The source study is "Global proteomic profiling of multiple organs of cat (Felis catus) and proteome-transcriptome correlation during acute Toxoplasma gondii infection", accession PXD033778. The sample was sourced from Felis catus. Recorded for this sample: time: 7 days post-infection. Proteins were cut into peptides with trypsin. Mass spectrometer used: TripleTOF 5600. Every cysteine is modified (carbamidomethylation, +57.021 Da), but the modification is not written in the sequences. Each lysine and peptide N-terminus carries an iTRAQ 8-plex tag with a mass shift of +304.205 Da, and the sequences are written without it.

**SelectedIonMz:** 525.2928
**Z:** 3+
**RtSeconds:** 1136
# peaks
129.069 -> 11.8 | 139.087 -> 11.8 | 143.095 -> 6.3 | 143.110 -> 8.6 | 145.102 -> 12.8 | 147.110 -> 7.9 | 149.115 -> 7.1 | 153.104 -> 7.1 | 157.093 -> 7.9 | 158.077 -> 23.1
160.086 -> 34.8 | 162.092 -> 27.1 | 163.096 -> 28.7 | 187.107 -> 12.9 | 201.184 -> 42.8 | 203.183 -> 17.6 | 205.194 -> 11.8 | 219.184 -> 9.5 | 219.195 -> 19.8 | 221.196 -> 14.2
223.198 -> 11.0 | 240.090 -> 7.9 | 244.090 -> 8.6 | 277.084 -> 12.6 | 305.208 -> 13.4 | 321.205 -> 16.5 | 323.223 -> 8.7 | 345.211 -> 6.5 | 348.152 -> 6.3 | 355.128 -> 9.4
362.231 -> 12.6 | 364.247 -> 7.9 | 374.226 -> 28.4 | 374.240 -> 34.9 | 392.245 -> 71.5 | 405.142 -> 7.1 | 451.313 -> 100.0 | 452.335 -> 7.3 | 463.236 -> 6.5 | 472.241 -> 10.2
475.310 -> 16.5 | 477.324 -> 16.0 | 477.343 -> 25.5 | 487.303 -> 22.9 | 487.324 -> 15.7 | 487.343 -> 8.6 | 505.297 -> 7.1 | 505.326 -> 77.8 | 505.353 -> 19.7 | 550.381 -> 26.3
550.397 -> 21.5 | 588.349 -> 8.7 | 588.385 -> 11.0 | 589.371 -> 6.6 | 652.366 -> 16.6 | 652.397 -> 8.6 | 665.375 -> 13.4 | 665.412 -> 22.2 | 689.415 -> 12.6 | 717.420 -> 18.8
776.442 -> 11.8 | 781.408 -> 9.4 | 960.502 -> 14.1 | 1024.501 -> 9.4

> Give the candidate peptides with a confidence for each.
SLM(+15.99)EQDVK - 99%

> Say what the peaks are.
- 364.247: a1
- 392.245: b1
- 405.142: internal-M(+15.99)EQ
- 451.313: y1
- 477.343: a2
- 487.324: b2-H2O
- 505.326: b2
- 550.381: y2
- 652.366: b3
- 665.412: y3
- 776.442: y4-NH3
- 781.408: b4
- 1024.501: b6

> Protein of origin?
PH domain-containing protein (FERMT2, A0ABI7WSG6), residues 269 to 276.

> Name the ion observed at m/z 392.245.
The peak at m/z 392.245 belongs to b1, i.e. the first residue (S), charge 1+.